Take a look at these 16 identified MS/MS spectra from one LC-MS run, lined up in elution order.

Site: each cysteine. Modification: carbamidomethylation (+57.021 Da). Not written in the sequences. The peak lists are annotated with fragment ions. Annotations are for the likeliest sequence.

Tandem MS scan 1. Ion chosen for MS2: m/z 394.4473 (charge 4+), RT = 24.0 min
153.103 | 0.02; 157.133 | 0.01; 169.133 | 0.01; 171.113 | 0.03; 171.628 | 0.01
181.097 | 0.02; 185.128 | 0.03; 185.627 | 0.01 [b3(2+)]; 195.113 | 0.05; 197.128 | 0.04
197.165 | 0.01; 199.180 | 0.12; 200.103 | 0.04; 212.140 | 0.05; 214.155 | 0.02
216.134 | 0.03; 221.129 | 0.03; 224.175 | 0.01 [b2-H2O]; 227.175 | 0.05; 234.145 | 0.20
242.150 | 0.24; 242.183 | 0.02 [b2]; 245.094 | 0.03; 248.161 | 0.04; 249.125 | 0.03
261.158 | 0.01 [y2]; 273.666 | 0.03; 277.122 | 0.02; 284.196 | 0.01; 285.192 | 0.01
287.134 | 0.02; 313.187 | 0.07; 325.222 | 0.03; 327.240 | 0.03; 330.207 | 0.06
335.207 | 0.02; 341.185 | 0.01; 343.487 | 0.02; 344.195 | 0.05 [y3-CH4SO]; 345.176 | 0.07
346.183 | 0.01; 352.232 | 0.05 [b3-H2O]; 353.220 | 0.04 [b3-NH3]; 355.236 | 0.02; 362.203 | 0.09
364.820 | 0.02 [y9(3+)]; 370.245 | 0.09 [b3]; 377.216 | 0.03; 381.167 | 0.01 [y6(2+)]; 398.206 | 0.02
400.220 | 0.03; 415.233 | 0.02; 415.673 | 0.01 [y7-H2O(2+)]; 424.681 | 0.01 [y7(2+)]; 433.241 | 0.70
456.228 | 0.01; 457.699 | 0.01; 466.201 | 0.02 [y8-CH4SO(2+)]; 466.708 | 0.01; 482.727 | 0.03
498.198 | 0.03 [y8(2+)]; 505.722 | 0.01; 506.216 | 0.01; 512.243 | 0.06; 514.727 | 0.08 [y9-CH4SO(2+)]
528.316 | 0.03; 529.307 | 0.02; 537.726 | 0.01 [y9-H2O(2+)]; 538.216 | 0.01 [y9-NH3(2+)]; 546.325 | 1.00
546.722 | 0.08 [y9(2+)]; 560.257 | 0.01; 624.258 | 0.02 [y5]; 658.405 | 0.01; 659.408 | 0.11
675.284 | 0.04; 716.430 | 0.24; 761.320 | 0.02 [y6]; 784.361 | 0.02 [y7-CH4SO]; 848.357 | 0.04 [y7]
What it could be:
1. KLQLPM[+15.9949]SHSEM[+15.9949]NK (confidence 90%)
Monoisotopic mass: 1573.7592 Da

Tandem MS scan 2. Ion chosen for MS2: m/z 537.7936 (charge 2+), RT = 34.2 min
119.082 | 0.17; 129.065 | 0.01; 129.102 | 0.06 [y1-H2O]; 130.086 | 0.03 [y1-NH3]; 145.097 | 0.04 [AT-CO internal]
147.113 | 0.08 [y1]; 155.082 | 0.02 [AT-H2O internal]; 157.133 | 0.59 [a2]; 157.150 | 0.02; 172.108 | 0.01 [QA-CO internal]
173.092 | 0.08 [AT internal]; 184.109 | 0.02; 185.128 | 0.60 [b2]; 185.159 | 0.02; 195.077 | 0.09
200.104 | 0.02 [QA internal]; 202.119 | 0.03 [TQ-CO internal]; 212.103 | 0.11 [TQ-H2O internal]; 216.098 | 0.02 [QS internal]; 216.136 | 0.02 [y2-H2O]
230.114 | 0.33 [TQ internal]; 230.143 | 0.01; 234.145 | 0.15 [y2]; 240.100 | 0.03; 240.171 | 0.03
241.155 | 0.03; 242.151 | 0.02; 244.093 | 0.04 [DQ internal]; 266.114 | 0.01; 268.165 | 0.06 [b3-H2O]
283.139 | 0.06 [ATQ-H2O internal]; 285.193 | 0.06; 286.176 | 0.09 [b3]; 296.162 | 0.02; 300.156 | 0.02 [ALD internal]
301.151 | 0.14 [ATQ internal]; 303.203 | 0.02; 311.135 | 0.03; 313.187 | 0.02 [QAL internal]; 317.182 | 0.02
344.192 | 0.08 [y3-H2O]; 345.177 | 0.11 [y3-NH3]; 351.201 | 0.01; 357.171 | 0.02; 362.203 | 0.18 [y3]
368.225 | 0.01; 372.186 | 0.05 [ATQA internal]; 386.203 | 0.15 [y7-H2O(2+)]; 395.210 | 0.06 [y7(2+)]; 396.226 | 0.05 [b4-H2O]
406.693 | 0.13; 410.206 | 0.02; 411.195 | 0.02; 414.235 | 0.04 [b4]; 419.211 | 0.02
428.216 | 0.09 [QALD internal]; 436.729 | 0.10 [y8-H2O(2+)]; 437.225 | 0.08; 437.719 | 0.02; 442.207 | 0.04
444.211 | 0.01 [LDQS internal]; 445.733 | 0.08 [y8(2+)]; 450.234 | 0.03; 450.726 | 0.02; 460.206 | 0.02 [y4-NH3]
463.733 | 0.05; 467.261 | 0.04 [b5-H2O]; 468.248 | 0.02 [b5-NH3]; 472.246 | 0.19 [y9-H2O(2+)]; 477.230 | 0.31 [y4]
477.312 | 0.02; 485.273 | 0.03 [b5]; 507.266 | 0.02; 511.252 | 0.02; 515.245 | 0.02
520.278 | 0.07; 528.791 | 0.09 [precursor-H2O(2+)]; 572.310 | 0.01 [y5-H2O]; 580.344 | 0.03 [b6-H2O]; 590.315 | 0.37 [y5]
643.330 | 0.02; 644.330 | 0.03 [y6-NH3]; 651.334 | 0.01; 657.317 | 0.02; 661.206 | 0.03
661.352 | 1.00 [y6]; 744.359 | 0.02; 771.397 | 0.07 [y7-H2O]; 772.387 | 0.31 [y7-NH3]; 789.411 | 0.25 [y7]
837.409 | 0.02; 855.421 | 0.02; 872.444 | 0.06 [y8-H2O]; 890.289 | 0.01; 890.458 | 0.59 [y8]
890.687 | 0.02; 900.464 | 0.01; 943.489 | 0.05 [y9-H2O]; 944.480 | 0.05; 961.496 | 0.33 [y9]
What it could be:
1. LATQALDQSK (confidence 99%)
Monoisotopic mass: 1073.5717 Da

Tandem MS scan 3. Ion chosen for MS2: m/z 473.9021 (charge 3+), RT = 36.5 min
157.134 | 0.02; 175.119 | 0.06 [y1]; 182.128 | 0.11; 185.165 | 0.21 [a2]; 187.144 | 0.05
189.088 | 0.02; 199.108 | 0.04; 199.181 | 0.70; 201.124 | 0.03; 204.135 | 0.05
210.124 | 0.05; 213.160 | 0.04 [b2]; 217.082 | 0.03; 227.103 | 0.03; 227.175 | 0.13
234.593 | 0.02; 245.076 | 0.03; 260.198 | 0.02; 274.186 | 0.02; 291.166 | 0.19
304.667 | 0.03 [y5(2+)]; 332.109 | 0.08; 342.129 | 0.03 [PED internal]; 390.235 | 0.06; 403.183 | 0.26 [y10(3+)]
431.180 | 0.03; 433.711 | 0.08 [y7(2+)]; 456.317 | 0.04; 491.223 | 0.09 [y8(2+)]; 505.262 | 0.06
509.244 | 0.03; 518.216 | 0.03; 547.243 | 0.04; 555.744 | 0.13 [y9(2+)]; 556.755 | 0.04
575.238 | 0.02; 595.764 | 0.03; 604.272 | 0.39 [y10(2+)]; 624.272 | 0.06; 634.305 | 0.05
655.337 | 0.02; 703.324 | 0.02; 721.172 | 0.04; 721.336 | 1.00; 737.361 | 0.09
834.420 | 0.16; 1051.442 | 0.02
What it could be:
1. LVPEDEEYGGRR (confidence 99%)
Monoisotopic mass: 1418.6790 Da
Likely also present: LISEDVSGK (2+), giving y2 204.14, b2 227.18, y3 291.17, y4 390.24, y5 505.26, y6 634.31, y7 721.34, y8 834.42

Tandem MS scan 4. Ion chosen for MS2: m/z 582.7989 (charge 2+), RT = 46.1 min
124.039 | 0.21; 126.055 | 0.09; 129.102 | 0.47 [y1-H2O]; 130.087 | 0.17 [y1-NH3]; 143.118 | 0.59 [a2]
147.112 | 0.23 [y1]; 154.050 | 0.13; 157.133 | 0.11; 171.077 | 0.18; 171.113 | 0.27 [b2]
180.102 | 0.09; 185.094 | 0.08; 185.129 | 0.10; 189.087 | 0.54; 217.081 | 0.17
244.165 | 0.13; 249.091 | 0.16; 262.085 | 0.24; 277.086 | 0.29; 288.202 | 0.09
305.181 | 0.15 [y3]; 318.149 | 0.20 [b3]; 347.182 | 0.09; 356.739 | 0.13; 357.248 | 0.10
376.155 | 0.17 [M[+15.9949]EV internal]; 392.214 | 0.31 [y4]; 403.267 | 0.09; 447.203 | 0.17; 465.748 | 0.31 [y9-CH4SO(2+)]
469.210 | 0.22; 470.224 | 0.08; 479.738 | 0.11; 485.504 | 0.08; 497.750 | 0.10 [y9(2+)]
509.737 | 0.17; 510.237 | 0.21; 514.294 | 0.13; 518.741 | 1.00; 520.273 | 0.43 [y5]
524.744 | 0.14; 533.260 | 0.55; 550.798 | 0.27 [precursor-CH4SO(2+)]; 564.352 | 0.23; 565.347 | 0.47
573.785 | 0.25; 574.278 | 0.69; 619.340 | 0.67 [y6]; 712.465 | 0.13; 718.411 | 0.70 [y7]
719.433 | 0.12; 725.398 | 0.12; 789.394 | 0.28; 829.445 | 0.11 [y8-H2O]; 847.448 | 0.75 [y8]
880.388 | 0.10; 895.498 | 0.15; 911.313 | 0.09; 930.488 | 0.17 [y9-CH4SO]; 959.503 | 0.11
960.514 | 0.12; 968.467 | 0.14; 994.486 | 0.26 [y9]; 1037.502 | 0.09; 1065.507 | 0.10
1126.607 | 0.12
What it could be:
1. GLM[+15.9949]EVVQSSAK (confidence 99%)
Monoisotopic mass: 1163.5856 Da

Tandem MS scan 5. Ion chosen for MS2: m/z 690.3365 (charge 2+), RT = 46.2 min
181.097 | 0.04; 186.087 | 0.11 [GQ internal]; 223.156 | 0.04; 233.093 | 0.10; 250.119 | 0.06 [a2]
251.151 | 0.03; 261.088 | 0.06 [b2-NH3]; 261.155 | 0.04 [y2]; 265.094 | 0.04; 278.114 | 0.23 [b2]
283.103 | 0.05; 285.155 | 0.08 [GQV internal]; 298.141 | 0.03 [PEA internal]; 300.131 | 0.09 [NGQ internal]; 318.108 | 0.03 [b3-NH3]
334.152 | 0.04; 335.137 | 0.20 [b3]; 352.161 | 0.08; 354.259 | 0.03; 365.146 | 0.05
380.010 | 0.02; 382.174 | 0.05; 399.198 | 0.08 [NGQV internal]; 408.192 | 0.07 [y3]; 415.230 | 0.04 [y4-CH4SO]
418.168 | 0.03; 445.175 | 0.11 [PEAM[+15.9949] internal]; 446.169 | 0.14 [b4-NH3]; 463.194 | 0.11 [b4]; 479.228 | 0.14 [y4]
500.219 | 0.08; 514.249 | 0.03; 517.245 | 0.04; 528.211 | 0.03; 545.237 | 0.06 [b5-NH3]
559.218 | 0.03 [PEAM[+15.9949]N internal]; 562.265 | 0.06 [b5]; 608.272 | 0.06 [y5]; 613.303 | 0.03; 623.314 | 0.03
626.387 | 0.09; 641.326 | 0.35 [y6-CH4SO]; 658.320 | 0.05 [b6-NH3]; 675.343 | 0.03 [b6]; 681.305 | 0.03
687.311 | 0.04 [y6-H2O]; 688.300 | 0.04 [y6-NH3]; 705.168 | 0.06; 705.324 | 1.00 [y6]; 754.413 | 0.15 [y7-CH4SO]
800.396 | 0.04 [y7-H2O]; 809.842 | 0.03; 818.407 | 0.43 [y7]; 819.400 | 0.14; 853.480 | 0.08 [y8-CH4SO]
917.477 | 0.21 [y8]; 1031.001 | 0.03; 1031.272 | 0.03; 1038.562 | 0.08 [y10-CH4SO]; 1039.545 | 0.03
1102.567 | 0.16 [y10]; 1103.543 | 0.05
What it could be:
1. YNGQVLPEAM[+15.9949]NK (confidence 99%)
Monoisotopic mass: 1378.6551 Da

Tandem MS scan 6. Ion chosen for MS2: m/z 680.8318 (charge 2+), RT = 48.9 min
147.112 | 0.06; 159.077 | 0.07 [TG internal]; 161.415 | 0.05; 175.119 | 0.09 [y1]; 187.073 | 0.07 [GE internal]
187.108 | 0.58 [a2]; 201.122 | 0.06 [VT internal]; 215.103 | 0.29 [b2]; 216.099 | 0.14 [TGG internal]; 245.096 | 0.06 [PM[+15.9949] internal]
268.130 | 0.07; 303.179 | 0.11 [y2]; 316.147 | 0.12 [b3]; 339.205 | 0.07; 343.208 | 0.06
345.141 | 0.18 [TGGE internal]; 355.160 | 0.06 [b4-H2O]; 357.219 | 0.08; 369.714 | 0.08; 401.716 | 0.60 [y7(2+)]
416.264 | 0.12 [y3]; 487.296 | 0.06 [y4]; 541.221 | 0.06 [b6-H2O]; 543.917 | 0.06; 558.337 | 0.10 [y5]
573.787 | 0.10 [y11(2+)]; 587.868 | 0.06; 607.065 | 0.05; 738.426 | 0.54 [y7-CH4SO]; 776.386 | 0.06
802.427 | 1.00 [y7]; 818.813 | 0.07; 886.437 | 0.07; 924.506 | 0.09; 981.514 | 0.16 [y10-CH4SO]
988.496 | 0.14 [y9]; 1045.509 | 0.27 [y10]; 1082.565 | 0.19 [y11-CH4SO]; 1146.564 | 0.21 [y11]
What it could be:
1. DVTGGEPM[+15.9949]AALQR (confidence 99%)
Monoisotopic mass: 1359.6453 Da

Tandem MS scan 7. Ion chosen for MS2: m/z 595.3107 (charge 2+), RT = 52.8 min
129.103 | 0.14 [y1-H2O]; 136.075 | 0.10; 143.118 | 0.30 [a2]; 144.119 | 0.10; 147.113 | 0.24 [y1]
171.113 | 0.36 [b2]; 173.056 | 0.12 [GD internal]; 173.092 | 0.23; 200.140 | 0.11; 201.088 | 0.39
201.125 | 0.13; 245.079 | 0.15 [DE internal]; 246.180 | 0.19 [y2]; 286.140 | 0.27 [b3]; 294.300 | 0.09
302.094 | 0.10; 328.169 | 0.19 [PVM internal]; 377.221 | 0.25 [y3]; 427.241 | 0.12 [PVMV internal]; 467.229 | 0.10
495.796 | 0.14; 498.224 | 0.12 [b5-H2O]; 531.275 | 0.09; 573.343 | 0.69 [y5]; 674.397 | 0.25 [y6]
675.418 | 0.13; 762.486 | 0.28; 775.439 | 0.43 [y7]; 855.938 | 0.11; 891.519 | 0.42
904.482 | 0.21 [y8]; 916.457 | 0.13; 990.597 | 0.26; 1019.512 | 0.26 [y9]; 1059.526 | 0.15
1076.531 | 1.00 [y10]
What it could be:
1. IGDETTPVMVK (confidence 99%)
Monoisotopic mass: 1188.6060 Da

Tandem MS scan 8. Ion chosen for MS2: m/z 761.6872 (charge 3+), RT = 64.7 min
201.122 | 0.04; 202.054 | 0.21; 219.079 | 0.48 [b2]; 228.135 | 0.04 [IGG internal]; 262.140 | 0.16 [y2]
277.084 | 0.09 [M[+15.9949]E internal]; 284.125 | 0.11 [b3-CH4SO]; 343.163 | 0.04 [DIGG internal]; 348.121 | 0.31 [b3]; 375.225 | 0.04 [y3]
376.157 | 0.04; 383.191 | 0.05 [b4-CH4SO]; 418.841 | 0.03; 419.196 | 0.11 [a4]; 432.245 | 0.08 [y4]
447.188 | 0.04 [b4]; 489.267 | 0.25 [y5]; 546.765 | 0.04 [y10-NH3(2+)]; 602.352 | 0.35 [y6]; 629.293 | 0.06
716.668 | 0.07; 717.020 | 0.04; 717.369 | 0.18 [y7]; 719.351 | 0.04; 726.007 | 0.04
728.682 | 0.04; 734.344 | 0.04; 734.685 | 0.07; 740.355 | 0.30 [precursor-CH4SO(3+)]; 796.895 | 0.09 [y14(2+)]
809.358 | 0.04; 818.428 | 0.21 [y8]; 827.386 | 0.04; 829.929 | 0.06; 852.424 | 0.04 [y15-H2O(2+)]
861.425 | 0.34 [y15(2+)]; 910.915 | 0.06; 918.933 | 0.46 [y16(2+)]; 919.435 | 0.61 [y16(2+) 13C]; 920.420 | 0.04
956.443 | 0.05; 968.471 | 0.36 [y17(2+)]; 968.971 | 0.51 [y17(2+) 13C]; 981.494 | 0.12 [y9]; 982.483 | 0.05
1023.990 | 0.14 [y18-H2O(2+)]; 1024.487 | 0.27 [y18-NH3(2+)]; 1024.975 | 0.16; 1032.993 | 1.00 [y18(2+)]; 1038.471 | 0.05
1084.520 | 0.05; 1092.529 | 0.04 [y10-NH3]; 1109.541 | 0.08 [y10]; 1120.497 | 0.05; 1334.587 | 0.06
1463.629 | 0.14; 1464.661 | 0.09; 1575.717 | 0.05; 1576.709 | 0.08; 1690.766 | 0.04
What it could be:
1. AM[+15.9949]EVDERPTEQYTDIGGLDK (confidence 99%)
Monoisotopic mass: 2282.0373 Da

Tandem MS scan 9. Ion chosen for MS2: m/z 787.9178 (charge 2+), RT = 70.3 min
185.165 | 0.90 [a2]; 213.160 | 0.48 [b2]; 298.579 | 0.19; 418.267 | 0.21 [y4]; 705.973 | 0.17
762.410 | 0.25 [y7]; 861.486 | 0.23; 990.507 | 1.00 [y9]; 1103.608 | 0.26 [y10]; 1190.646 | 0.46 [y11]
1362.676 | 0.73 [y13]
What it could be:
1. LVGDSIEVESQTGIK (confidence 90%)
Monoisotopic mass: 1573.8199 Da

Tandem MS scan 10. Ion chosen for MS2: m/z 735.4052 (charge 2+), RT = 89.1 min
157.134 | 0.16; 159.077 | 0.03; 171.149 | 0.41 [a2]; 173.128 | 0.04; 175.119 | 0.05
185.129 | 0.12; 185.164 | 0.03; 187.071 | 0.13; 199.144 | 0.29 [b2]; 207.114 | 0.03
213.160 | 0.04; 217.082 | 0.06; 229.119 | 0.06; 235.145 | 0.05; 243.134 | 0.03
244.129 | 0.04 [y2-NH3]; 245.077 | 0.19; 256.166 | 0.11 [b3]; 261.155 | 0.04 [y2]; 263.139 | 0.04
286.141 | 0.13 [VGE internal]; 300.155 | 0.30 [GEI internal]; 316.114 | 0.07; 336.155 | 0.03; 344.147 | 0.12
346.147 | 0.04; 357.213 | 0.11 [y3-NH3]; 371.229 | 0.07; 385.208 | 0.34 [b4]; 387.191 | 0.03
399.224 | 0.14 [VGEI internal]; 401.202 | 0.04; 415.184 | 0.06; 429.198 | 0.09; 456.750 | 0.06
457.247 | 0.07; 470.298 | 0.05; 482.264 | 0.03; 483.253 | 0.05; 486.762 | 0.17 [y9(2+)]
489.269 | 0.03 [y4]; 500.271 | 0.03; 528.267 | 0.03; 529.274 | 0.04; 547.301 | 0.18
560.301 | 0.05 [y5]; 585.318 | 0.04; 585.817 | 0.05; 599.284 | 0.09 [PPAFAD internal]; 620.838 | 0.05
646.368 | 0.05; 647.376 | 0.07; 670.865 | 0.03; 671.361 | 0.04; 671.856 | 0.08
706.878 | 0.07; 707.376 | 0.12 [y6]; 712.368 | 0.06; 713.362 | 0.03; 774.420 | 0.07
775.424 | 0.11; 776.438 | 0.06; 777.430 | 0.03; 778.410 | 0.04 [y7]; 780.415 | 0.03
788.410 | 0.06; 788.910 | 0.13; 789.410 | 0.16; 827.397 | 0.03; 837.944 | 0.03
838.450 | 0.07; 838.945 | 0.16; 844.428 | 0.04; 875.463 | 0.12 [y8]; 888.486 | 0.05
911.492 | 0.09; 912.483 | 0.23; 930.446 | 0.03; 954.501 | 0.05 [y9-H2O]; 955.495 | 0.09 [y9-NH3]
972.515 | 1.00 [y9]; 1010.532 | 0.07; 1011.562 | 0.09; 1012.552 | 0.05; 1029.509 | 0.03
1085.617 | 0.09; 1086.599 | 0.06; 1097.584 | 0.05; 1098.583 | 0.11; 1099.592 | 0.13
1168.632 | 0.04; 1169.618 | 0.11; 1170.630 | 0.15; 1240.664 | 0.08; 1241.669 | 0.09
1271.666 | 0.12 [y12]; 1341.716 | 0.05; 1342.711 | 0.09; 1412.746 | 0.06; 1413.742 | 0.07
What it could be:
1. VVGEIPPAFADLNK (confidence 99%)
Monoisotopic mass: 1468.7926 Da

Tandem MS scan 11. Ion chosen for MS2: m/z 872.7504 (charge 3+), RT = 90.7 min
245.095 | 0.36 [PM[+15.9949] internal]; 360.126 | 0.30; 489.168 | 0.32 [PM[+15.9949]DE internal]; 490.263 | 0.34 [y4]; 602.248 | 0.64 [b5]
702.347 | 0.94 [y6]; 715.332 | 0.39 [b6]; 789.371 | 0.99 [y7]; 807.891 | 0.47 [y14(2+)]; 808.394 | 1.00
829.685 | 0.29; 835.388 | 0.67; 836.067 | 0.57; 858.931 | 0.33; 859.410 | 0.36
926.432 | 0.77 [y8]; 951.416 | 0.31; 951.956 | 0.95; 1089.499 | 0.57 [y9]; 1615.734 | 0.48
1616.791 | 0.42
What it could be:
1. IPM[+15.9949]DEIWTPDLTVYHSPDSQQK (confidence 90%)
Monoisotopic mass: 2615.2214 Da

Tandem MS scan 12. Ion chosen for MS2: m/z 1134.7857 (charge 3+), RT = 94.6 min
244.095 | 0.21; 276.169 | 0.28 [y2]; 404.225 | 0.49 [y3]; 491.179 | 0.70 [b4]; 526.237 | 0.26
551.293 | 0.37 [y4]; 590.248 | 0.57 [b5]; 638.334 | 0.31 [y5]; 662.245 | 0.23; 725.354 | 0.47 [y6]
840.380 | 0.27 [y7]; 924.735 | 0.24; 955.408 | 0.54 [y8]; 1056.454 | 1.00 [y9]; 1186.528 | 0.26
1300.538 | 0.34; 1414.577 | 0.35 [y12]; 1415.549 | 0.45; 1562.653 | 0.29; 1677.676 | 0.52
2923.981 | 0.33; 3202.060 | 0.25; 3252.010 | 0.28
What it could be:
1. M[+15.9949]VEDVYSLDQNDDGEDFDNETDDSSFQTR (confidence 90%)
Monoisotopic mass: 3401.3274 Da

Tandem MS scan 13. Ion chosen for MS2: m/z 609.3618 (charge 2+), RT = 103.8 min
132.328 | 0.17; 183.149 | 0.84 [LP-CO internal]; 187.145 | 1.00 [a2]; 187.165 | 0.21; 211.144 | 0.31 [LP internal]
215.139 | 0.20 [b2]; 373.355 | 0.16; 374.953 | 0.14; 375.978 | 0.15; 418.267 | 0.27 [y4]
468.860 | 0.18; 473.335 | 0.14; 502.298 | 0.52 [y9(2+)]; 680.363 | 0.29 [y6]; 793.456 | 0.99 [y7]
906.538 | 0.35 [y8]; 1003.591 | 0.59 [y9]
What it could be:
1. TLPLIFDGITK (confidence 99%)
Monoisotopic mass: 1216.7067 Da

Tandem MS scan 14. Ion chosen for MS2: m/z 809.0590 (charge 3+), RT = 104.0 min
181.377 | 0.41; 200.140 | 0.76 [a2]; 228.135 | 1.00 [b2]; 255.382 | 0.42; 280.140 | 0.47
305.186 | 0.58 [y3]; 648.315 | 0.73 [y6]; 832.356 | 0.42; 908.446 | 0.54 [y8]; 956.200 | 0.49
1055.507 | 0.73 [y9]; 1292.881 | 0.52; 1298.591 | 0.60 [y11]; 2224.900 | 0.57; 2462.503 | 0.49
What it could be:
1. NLNVTQQSEIDQFM[+15.9949]IDLDGTK (confidence 90%)
Monoisotopic mass: 2424.1479 Da

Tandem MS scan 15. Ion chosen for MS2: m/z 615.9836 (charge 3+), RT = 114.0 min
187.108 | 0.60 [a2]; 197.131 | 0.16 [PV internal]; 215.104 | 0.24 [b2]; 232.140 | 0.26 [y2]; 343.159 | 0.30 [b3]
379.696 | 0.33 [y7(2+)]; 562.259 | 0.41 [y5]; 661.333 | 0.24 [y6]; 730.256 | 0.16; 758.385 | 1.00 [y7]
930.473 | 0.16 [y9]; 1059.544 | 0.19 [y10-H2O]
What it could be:
1. DVQLALEFATPVNTDGR (confidence 90%)
Monoisotopic mass: 1844.9268 Da

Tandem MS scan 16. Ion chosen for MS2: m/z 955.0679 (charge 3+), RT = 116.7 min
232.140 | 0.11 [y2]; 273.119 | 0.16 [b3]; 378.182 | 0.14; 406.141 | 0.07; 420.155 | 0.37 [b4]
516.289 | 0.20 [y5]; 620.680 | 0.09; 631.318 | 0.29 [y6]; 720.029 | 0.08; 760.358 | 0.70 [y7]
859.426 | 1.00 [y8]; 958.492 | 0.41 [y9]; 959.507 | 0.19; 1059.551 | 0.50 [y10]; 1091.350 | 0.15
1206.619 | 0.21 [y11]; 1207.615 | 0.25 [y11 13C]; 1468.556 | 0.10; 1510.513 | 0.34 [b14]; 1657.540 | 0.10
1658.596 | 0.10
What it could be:
1. SGQM[+15.9949]PTSDDTDDDEFFTVVEDNVAGR (confidence 90%)
Monoisotopic mass: 2862.1774 Da

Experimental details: The study covers Ramazzottius varieornatus and Hypsibius exemplaris. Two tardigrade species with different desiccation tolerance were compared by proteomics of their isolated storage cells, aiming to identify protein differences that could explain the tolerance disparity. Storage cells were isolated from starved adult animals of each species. Experimental condition: material: storage cells; treatment: starved 48 h. Peptides were generated by digestion with trypsin. Setup: Orbitrap Exploris 480, HCD.